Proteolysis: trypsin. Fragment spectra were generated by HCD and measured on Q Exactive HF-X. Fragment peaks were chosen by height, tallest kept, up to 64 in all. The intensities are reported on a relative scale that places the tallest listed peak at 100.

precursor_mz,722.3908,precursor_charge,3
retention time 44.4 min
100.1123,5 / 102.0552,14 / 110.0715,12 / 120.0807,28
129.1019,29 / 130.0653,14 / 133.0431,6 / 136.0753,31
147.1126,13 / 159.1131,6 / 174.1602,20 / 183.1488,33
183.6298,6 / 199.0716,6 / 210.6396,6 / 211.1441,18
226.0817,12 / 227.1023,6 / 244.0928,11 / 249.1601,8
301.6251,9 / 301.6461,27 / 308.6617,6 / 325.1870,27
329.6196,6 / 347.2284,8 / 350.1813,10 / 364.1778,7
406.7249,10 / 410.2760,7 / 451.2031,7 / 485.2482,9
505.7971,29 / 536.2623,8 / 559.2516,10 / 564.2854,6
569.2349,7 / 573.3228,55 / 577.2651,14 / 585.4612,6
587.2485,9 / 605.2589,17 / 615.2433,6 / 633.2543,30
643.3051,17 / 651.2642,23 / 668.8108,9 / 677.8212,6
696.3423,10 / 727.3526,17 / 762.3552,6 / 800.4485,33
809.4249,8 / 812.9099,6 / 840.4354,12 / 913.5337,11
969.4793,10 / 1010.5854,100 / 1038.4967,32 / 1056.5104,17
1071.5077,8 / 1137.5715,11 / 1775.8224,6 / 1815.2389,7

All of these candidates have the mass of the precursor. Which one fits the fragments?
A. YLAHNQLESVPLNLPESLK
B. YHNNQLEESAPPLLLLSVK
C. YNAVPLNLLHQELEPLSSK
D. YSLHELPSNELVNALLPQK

YLAHNQLESVPLNLPESLK, labeled A.

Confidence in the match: 0.99
Annotated peaks:
y1 +K 147.1126
y3 +SL 347.2284
y5 +PE 573.3228
y7 +NL 800.4485
y8 +L 913.5337
y9 +P 1010.5854
y9 2+ 505.7971
b4 485.2482
b6 +NQ 727.3526
b6 2+ 364.1778
b7 +L 840.4354
b8 +E 969.4793
b9 +S 1056.5104
y1-H2O 129.1019
b9-H2O 1038.4967
b10-H2O 1137.5715
a2 249.1601
int PL-CO 183.1488
int PL 211.1441
int PE 227.1023
int PLN 325.1870
int AHNQ 451.2031
immonium E 102.0552
immonium H 110.0715
immonium Y 136.0753